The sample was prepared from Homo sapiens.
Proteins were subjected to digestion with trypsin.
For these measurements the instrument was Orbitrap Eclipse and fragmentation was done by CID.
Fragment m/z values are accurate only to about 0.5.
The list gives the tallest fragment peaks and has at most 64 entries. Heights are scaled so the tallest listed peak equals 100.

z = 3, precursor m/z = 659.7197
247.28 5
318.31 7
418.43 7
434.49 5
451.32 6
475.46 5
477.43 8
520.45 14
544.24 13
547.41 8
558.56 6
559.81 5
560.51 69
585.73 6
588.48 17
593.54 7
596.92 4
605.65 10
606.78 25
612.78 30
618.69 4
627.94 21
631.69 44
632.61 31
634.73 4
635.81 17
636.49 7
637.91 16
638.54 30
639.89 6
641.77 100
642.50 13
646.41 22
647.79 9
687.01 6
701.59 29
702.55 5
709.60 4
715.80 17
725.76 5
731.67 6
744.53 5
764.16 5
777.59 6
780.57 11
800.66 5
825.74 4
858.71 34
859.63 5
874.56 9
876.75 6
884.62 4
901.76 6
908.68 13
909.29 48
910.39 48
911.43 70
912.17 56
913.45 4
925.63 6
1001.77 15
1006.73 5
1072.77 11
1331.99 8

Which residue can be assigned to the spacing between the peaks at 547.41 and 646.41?
The gap equals 99.00 and corresponds to valine (V), which has a residue mass of 99.07.

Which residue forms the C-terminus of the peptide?
Lysine [K].

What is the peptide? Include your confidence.
* [+304.2071]-LEVPDMNIRGPK[+304.2071] (99%)

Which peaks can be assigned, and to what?
  418.43 b1+
  451.32 y1+
  547.41 b2+
  560.51 y7++
  588.48 y3-NH3+
  605.65 y3+
  646.41 b3+
  687.01 b9++
  715.80 y10++ or b10++
  744.53 y4-NH3+
  764.16 b11++
  780.57 y11++
  858.71 b5+
  859.63 b5+ M+1
  874.56 y5+

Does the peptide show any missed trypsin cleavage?
Number missed: 1, directly after R9.

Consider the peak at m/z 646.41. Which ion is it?
m/z 646.41 represents b3+, namely the first 3 residues (LEV), charge 1+.

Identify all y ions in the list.
y1, y3, y5, y7 and y11.

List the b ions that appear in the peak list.
b1, b2, b3, b5, b9 and b11.